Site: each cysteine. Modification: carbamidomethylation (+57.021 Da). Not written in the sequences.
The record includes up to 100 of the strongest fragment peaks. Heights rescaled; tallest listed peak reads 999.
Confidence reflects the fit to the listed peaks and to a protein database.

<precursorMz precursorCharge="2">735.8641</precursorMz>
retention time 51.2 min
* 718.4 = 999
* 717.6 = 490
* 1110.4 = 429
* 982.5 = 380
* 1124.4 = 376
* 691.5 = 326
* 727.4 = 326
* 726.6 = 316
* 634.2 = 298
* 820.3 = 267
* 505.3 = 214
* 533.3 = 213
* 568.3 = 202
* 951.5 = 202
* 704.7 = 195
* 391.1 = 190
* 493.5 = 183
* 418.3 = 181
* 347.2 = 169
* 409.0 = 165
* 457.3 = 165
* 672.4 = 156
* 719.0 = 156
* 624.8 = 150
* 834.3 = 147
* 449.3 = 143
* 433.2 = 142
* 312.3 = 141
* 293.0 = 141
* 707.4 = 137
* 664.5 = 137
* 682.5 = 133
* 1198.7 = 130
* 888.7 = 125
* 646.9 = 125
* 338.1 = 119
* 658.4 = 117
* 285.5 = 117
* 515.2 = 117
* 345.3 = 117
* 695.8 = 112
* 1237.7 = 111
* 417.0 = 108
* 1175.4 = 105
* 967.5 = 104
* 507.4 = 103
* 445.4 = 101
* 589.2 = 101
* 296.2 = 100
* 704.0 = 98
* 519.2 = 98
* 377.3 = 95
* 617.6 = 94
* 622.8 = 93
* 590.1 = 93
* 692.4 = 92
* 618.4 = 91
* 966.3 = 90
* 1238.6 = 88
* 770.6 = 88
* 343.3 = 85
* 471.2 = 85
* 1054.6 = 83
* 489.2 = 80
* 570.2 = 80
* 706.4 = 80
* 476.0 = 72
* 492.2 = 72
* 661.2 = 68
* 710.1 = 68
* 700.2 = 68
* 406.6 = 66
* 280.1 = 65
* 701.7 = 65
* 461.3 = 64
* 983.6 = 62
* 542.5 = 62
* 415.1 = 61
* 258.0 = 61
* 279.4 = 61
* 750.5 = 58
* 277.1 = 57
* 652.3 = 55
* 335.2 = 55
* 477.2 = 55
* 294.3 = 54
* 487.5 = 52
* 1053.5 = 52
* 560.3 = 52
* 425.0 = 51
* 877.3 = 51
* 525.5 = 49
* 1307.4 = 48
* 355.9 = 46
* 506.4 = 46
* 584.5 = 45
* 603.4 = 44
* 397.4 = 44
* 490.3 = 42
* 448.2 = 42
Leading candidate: GFK(fo)GAYDAQGTLSK
Estimated confidence: 45%
Competing matches: (fo)-GFKGAYDAQGTLSK [40%]
The site of the modification is ambiguous.
Fragment ions (top candidate): 347.2 [y3]; 448.2 [y4]; 505.3 [y5]; 982.5 [y9]; 1053.5 [y10]; 1110.4 [y11]; 707.4 [y13++]; 418.3 [b4]; 489.2 [b5]; 652.3 [b6]; 966.3 [b9]; 1124.4 [b11]; 1237.7 [b12]; 471.2 [b5-H2O]; 750.5 [b7-NH3]; 820.3 [b8-H2O]; 461.3 [a5]; 634.2 [b6-H2O or y12++]; 726.6 [precursor-H2O++]; 506.4 [y5 isotope]; 983.6 [y9 isotope]; 1238.6 [b12 isotope]

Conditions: Species in the dataset: Mus musculus and Rattus norvegicus. Brain plasma membrane-enriched fractions solubilised in ComplexioLyte CL-47 or CL-91; anti-TRPC antibody affinity purification on Dynabeads; SDS-PAGE, lanes split at 50 kDa, in-gel tryptic digest; nanoLC C18, positive-mode DDA on LTQ Orbitrap XL or Q Exactive HF-X. The sample: material: brain plasma membrane-enriched fraction; genotype: wild type; extract: solubilised in ComplexioLyte CL-91. The digesting enzyme was trypsin. Spectra were acquired by CID fragmentation. Fragment m/z values are accurate only to about 0.5.